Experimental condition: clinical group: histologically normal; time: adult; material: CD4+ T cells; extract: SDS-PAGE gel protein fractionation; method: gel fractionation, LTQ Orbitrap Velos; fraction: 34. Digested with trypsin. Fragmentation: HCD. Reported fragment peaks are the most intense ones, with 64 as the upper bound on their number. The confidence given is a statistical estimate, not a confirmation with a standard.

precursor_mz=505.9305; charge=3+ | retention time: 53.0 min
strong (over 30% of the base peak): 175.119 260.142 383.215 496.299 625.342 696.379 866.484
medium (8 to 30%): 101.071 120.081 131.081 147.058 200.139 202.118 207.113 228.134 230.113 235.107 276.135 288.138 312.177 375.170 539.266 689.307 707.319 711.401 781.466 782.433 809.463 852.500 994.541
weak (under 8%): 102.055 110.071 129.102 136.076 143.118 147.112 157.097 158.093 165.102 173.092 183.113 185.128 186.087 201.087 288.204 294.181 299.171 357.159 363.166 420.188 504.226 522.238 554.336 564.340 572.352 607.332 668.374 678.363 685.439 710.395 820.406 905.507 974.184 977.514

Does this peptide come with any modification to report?
Yes, namely carbamylation on the N-terminus.

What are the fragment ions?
{"Imm-Q": 101.071, "Imm-E": 102.055, "Imm-H": 110.071, "Imm-F": 120.081, "a1": 147.058, "y1-NH3": 158.093, "AE-CO internal": 173.092, "y1": 175.119, "LA internal": 185.128, "QG internal": 186.087, "AE internal": 201.087, "SF-CO internal": 207.113, "SF internal": 235.107, "a2": 260.142, "FQ internal": 276.135, "b2": 288.138, "QGL internal": 299.171, "y2": 312.177, "b3-H2O": 357.159, "SFQ internal": 363.166, "b3": 375.170, "y3": 383.215, "SFQG internal": 420.188, "y4": 496.299, "b4-H2O": 504.226, "b4": 522.238, "y5-H2O": 607.332, "y5": 625.342, "y6-H2O": 678.363, "b6-H2O": 689.307, "y6": 696.379, "b6": 707.319, "y7": 809.463, "b7": 820.406, "y8": 866.484, "y9-NH3": 977.514, "y9": 994.541}

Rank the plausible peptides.
* (+43.01)-MLSFQGLAELAHR - 99%

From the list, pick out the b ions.
b2, b3, b4, b6 and b7.

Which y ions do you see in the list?
y1, y2, y3, y4, y5, y6, y7, y8 and y9.

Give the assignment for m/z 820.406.
mz=820.406; ion=b7; description=the first 7 residues (MLSFQGL), charge 1+